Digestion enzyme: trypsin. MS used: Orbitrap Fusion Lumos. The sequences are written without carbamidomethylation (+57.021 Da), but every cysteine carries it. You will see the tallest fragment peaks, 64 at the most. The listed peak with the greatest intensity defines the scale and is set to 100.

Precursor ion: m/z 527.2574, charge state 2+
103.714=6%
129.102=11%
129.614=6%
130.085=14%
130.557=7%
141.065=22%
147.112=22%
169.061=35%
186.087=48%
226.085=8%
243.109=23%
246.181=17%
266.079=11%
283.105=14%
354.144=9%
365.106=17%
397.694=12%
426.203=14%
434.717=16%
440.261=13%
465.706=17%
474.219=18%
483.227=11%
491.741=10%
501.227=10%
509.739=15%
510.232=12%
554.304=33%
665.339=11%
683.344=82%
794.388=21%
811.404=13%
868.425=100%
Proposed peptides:
* ANGQENGHVK, probability 0.99
Modifications: none | Molecular formula: C42H68N16O16 | Theoretical neutral mass: 1052.4999 Da | Precursor error: +0.3 ppm
Matched peaks:
y1 147.112
y2 246.181
y4 440.261
y5 554.304
y6 683.344
y7 811.404
y8 868.425
y8^2+ 434.717
y9^2+ 491.741
b2 186.087
b3 243.109
y1-H2O 129.102
y1-NH3 130.085
y6-H2O 665.339
y7-NH3^2+ 397.694
y8-NH3^2+ 426.203
y9-NH3^2+ 483.227
b2-NH3 169.061
b3-NH3 226.085
b4-NH3 354.144